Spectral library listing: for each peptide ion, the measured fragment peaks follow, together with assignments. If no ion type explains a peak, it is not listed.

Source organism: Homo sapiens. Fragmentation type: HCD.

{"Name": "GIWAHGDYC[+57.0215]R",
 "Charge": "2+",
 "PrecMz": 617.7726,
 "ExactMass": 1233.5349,
 "ms2": [[110.071,34,"imm. H"],[136.075,16,"imm. Y"],[143.117,25,"a2"],[159.091,100,"imm. W"],[171.112,6,"b2"],[175.118,16,"y1"],[209.103,8,"AH internal"],[357.189,17,"b3"],[404.162,54,"y6++"],[428.227,5,"b4"],[439.682,14,"y7++"],[498.212,26,"y3"],[524.206,10,"y8-NH3++"],[532.719,7,"y8++"],[613.236,4,"y4"],[670.259,51,"y5"],[807.318,41,"y6"],[878.353,31,"y7"],[882.394,4,"b8-H2O"],[1064.434,12,"y8"]]}
Assignment confidence: almost certain, 99%